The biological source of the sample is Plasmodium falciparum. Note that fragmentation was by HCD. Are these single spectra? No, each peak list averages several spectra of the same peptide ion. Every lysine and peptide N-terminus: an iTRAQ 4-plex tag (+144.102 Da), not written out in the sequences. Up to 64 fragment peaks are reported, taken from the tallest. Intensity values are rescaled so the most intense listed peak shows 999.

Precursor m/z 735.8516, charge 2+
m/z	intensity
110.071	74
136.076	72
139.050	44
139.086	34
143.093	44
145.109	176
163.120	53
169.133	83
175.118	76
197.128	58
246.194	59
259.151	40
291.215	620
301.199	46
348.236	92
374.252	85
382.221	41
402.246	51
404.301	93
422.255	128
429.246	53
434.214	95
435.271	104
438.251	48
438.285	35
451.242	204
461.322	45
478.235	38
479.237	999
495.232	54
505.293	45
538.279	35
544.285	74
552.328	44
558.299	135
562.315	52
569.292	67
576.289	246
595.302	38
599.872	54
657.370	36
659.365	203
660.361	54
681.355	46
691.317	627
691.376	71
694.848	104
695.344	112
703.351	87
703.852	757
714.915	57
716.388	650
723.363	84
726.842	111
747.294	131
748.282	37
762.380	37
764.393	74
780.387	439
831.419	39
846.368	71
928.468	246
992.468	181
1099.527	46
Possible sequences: {"YGNPDGPGM(+15.99)MK": "75%", "YGNPDGPGMM(+15.99)K": "25%"}
Peak identities (top candidate):
immonium Y 136.076
tag ion 145.109
y1 291.215
y2 422.255
a3 451.242
b3 479.237
y3-CH4SO 505.293
y4-CH4SO 562.315
y3 569.292
b4 576.289
y5-CH4SO 659.365
y5-CH4SO 13C 660.361
b5 691.317
precursor-CH4SO^2 703.852
y6-CH4SO 716.388
y5 723.363
precursor-H2O^2 726.842
y6 780.387
y7-CH4SO 831.419
y8-CH4SO 928.468
y8 992.468
y10-CH4SO 1099.527